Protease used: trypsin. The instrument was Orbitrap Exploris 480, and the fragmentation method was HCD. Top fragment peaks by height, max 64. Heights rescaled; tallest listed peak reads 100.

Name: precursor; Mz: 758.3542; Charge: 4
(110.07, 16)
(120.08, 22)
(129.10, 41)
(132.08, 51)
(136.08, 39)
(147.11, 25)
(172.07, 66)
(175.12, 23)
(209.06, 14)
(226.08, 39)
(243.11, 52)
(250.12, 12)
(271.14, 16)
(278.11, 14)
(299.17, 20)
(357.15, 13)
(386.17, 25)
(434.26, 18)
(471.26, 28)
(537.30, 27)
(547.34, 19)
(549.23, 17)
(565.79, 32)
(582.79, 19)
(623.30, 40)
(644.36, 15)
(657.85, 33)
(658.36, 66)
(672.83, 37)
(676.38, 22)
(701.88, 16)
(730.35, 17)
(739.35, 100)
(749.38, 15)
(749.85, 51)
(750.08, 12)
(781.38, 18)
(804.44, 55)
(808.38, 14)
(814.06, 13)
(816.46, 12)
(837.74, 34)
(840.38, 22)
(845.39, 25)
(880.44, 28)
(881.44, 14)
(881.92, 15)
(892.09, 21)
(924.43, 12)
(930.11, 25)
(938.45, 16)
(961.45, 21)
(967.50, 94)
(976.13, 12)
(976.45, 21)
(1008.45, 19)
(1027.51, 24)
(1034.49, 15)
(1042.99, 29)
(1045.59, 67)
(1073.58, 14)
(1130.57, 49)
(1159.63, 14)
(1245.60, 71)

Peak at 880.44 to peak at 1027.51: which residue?
They sit 147.07 apart, and that matches phenylalanine (F) (residue mass 147.07).

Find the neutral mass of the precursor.
Result 3029.388 Da; calc: (m/z − 1.00728) × 4.

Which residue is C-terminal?
Residue: lysine (K).

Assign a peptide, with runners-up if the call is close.
#1 NQNYAQNIYNKSDPTDHFVEDGSFVK: 0.99

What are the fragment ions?
110.07 -> imm(H), 120.08 -> imm(F), 129.10 -> y1-H2O+, 136.08 -> imm(Y), 147.11 -> y1+, 226.08 -> b2-NH3+, 243.11 -> b2+, 357.15 -> b3+, 537.30 -> y5+, 582.79 -> y10++, 730.35 -> y13-H2O++, 739.35 -> y13++, 781.38 -> y7+, 814.06 -> y21+++, 837.74 -> y22+++, 840.38 -> y15++, 880.44 -> y8+, 892.09 -> y23+++, 930.11 -> y24+++, 961.45 -> y17++, 1027.51 -> y9+, 1042.99 -> y18++

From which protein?
TonB-dependent receptor plug (Celly_2141, F0REY7, Cellulophaga lytica), residues 933 to 958.